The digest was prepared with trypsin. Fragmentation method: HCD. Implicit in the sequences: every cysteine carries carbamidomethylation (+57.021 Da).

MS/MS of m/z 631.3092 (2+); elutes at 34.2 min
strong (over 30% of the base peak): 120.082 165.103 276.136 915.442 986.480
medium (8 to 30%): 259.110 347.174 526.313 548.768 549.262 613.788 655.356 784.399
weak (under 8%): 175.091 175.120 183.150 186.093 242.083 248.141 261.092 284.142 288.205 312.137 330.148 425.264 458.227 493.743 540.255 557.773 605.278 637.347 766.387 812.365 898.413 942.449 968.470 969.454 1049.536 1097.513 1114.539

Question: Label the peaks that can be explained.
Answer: y1 (175.120); y2 (288.205); y3 (425.264); y4 (526.313); y5 (655.356); y6 (784.399); y7 (915.442); y7++ (458.227); y8 (986.480); y8++ (493.743); y9 (1114.539); y9++ (557.773); b2 (276.136); b3 (347.174); y5-H2O (637.347); y6-H2O (766.387); y7-NH3 (898.413); y8-H2O (968.470); y8-NH3 (969.454); y9-NH3 (1097.513); y9-H2O++ (548.768); y9-NH3++ (549.262); b2-NH3 (259.110); b3-NH3 (330.148); a2 (248.141); int(ME) (261.092); Imm-F (120.082)

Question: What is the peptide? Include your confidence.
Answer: FQAMEETHLR (confidence 99%)

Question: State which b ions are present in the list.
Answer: b2 and b3.